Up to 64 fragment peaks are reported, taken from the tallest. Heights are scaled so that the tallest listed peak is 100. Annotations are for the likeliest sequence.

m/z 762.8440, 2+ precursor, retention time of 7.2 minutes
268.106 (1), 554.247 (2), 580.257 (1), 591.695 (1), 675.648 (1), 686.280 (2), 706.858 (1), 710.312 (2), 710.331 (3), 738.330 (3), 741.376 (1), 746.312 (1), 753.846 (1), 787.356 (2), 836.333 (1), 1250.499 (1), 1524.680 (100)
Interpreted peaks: 554.247 [y4] | 710.331 [y12-H2O²⁺] | 738.330 [y6] | 753.846 [p-H2O²⁺] | 787.356 [b7] | 1524.680 [p]
Potential peptides:
1. SESRPTEPSYDEK | 0.60
Measured neutral mass: 1523.673 Da

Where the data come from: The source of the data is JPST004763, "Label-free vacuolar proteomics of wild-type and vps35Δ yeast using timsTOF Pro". Sample source (organism): Saccharomyces cerevisiae. Protein digestion was performed with trypsin. Which instrument? timsTOF Pro.